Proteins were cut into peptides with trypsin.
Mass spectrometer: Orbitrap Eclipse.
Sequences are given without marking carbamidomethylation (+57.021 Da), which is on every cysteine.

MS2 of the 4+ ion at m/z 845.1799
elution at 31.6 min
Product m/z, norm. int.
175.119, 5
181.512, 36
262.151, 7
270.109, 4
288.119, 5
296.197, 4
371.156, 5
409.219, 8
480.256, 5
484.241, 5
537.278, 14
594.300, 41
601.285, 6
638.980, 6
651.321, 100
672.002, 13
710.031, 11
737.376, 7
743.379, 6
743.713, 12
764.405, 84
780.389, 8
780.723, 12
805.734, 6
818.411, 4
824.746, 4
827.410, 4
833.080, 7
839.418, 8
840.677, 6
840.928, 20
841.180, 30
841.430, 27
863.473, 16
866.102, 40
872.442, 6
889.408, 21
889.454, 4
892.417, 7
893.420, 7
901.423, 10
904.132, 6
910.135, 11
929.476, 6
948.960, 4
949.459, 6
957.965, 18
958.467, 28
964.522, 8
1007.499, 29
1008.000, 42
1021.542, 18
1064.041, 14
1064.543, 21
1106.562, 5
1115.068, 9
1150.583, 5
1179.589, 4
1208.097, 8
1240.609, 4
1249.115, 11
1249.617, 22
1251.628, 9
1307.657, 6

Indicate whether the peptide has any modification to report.
No.

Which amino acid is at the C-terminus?
Arginine [R].

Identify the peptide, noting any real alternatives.
GGTKLEGMDPGASGKEANTLVLTEGTVLGGGAFSR - confident

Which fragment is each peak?
175.119 is y1, 262.151 is y2, 270.109 is int. DPG, 288.119 is int. TEG, 409.219 is y3, 480.256 is y4, 537.278 is y5, 594.300 is y6, 601.285 is b13(2+), 638.980 is b20(3+), 651.321 is y7, 672.002 is b21(3+), 743.379 is b23(3+), 743.713 is b23(3+) isotope, 764.405 is y8, 840.677 is p-18(4+), 840.928 is p-17(4+), 841.180 is p-17(4+) isotope, 841.430 is p-17(4+) 2nd isotope, 863.473 is y9, 889.408 is b9, 892.417 is b19-18(2+), 901.423 is b19(2+), 948.960 is b20-18(2+), 949.459 is b20-17(2+), 957.965 is b20(2+), 958.467 is b20(2+) isotope, 964.522 is y10, 1007.499 is b21(2+), 1008.000 is b21(2+) isotope, 1021.542 is y11, 1064.041 is b22(2+), 1064.543 is b22(2+) isotope, 1150.583 is y12, 1249.115 is b26-18(2+), 1249.617 is b26-17(2+), 1251.628 is y13, 1307.657 is b27(2+)

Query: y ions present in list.
y1, y2, y3, y4, y5, y6, y7, y8, y9, y10, y11, y12 and y13.